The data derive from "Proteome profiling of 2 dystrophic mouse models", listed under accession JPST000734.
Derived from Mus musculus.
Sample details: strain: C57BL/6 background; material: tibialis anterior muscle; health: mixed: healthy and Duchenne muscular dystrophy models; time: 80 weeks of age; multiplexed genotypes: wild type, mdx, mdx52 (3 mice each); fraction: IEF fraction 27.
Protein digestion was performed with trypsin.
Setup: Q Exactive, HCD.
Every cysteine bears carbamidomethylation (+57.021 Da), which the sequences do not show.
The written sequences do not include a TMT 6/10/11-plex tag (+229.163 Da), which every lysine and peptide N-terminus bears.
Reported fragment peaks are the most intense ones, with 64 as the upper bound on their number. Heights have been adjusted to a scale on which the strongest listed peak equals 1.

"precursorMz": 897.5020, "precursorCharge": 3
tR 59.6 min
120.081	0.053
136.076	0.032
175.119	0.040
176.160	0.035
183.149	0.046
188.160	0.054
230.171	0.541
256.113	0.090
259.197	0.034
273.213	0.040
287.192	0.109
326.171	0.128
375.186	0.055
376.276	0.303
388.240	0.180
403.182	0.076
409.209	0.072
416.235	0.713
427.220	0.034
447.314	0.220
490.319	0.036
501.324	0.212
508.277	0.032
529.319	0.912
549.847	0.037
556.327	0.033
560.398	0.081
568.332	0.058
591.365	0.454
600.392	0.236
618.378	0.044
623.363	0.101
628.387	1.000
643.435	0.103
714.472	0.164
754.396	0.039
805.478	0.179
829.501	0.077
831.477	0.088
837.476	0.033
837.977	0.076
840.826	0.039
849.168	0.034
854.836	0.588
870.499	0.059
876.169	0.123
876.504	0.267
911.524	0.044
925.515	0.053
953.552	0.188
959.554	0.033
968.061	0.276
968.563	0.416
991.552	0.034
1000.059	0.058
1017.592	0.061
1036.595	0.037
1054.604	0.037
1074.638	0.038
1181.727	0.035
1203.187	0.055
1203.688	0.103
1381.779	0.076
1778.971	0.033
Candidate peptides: {"GELVPLDTVLDM[Oxidation]LRDAM[Oxidation]LAK": 0.99}
Mods: oxidation on M12 and oxidation on M17 | Formula: C112[13C]8H206N26[15N]2O36S2 | Precursor error: +1.5 ppm | Intensity explained: 61% | Bond coverage: 10 of 19 | Neutral mass: 2689.484 Da | Order taken from the database: P5-D7, V9-D11, M12-M17
Fragment matches: y1 at 376.276 | y2 at 447.314 | y3 at 560.398 | b1 at 287.192 | b2 at 416.235 | b3 at 529.319 | b4 at 628.387 | b7 at 953.552 | b8 at 1054.604 | b11 at 1381.779 | y4-CH4SO at 643.435 | y5-CH4SO at 714.472 | y6-CH4SO at 829.501 | b8-H2O at 1036.595 | a1 at 259.197 | a2 at 388.240 | a3 at 501.324 | a4 at 600.392 | prec-CH4SO+++ at 876.169 | internal-PLD at 326.171 | internal-PLDT at 427.220 | tag ion at 230.171 | prec-CH4SO+++ 13C at 876.504